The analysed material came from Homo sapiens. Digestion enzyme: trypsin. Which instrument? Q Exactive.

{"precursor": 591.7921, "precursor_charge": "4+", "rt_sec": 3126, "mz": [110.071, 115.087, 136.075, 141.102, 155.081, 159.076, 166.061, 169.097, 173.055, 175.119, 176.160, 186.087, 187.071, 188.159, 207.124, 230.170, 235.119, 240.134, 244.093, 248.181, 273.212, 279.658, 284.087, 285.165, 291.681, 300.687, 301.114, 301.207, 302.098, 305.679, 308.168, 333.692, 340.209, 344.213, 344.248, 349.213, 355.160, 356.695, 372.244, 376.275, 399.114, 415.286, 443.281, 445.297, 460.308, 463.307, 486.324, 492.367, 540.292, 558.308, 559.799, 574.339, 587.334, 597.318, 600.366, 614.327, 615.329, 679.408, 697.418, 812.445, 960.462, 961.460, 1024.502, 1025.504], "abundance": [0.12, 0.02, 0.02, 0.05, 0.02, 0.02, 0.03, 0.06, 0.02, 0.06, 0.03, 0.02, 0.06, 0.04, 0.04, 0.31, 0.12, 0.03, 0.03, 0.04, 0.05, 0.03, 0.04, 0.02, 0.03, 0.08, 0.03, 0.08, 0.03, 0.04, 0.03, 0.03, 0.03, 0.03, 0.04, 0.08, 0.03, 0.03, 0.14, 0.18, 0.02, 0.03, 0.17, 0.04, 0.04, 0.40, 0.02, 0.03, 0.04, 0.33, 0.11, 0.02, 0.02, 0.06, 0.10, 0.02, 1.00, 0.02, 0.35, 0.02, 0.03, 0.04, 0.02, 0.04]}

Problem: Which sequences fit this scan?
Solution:
1. (tmt)-AAADGPPAADGEDGQDPHSK(tmt), probability 0.99

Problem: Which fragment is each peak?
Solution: 110.07 immonium H; 141.10 int. PA-CO; 155.08 int. GP; 159.08 int. AD-CO; 169.10 int. PA; 173.06 int. DG; 186.09 int. GQ; 187.07 int. AD; 207.12 int. PH-CO; 230.17 cleaved tag; 235.12 int. PH; 240.13 int. PAA; 244.09 int. QD; 273.21 a1; 284.09 int. DGE-H2O; 291.68 y3-H2O^2; 300.69 y3^2; 301.11 int. DGQ; 301.21 b1; 302.10 int. DGE; 340.21 y4-H2O^2; 344.25 a2; 349.21 y4^2; 355.16 int. PAAD; 372.24 b2; 376.28 y1; 415.29 a3; 443.28 b3; 445.30 y2-H2O; 463.31 y2; 540.29 b4-H2O; 558.31 b4; 587.33 a5; 597.32 b5-H2O; 600.37 y3; 615.33 b5; 679.41 y4-H2O; 697.42 y4; 812.45 y5

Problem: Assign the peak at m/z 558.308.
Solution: The peak at m/z 558.308 is the ion b4, which here means the first 4 residues (AAAD), charge 1+.

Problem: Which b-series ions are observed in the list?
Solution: b1, b2, b3, b4 and b5.

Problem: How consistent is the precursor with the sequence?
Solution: The m/z should be 591.7922 in theory, so the error is -0.1 ppm.

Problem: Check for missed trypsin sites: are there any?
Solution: No.